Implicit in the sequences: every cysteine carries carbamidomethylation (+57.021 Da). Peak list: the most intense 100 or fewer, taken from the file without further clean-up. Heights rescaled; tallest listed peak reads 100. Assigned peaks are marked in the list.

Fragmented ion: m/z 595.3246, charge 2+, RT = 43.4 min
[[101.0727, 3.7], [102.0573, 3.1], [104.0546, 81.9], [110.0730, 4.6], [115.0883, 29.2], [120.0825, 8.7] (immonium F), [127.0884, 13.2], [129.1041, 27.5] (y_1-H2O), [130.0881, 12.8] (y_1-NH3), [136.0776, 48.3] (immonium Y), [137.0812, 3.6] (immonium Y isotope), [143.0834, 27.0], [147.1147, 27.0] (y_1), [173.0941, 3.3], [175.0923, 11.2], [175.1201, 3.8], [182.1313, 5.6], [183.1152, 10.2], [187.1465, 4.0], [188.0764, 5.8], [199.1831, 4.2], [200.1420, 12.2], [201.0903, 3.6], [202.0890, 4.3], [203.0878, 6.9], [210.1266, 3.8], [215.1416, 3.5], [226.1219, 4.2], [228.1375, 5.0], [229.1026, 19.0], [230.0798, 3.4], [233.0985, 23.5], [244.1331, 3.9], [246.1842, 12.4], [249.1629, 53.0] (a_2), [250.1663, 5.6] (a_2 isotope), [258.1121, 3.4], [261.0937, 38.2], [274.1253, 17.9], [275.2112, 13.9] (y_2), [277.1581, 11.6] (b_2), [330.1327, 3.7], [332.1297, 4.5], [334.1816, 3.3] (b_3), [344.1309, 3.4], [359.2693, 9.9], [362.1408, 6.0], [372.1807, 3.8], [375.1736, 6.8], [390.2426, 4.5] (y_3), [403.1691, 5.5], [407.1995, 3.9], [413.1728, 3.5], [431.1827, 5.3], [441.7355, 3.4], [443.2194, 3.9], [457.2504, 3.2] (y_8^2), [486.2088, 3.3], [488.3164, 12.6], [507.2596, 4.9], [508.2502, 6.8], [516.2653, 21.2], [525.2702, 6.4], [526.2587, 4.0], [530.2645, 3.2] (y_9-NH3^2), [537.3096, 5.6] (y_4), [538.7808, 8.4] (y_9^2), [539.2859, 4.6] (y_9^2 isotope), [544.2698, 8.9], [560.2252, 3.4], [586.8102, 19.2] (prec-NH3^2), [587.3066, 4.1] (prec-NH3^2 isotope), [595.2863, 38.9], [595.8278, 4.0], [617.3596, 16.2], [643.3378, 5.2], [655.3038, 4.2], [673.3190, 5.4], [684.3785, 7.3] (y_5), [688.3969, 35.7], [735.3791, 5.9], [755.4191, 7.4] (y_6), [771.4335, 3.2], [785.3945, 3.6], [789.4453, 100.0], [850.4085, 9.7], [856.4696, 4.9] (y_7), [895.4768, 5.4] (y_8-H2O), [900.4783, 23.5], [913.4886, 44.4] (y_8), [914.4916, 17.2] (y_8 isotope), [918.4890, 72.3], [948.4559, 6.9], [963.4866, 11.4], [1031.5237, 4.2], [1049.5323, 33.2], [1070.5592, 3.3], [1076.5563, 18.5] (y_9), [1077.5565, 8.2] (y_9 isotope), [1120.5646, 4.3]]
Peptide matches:
#1 IYGTAFFDKK (99%)
Formula: C58H84N12O15
Precursor error: +14.1 ppm
Apparently also in the isolation window: AAMETAEELVK (2+, m/z 596.31): 143.0834 (b_2); 246.1842 (y_2); 274.1253 (b_3); 359.2693 (y_3); 403.1691 (b_4); 488.3164 (y_4); 617.3596 (y_5); 688.3969 (y_6); 789.4453 (y_7); 918.4890 (y_8); 1049.5323 (y_9); 1120.5646 (y_10)

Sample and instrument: Recorded for this sample: material: bacterial cells; medium: meat simulation medium; time: exponential growth phase. Digestion enzyme: trypsin. Recorded with HCD fragmentation (instrument: Q Exactive HF-X).